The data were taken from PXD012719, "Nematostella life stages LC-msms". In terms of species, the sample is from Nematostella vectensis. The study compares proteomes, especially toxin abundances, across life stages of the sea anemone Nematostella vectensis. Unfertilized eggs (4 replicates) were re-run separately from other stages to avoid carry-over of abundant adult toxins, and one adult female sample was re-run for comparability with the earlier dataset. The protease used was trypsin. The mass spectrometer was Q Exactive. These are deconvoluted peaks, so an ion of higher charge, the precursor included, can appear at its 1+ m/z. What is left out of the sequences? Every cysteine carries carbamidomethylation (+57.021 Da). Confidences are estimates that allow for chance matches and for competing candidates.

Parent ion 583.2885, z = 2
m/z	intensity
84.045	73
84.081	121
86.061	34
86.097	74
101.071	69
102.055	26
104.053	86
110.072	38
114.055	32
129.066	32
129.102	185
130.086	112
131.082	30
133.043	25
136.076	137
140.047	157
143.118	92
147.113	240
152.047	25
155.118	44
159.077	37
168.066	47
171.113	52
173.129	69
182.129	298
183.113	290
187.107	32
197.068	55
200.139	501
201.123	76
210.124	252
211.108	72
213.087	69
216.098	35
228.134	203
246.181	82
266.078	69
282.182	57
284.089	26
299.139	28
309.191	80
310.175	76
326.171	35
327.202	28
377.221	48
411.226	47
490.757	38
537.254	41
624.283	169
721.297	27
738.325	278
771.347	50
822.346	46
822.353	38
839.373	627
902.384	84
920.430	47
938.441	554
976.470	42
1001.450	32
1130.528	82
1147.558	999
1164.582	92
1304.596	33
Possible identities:
- QVVTNSCMVK (near certain)
PTMs: only the fixed ones
Formula: C47H84N14O16S2
Precursor error: -0.6 ppm
Explained intensity: 62%
Bonds covered: 8 of 9
From protein: type I protein arginine methyltransferase (NEMVEDRAFT_v1g179399, A7RLI7)
Position in protein: 253-262
Protein's organism: Nematostella vectensis
Neutral mass: 1164.562 Da
Annotation:
84.045	73	Q-17 immonium
84.081	121	K-17 immonium
86.061	34	none
86.097	74	none
101.071	69	a1
102.055	26	none
104.053	86	M immonium
110.072	38	none
114.055	32	none
129.066	32	none
129.102	185	y1-18
130.086	112	y1-17
131.082	30	none
133.043	25	C(cam) immonium
136.076	137	none
140.047	157	none
143.118	92	none
147.113	240	y1
152.047	25	none
155.118	44	none
159.077	37	none
168.066	47	none
171.113	52	none
173.129	69	VT-28 internal
182.129	298	none
183.113	290	VT-18 internal
187.107	32	none
197.068	55	none
200.139	501	a2
201.123	76	VT internal
210.124	252	b2-18
211.108	72	b2-17
213.087	69	none
216.098	35	TN internal
228.134	203	b2
246.181	82	y2
266.078	69	none
282.182	57	none
284.089	26	none
299.139	28	none
309.191	80	b3-18
310.175	76	b3-17
326.171	35	none
327.202	28	b3
377.221	48	y3
411.226	47	b4-17
490.757	38	none
537.254	41	y4
624.283	169	y5
721.297	27	y6-17
738.325	278	y6
771.347	50	b7-18
822.346	46	y7-17
822.353	38	none
839.373	627	y7
902.384	84	b8-18
920.430	47	y8-18
938.441	554	y8
976.470	42	none
1001.450	32	b9-18
1130.528	82	none
1147.558	999	none
1164.582	92	none
1304.596	33	none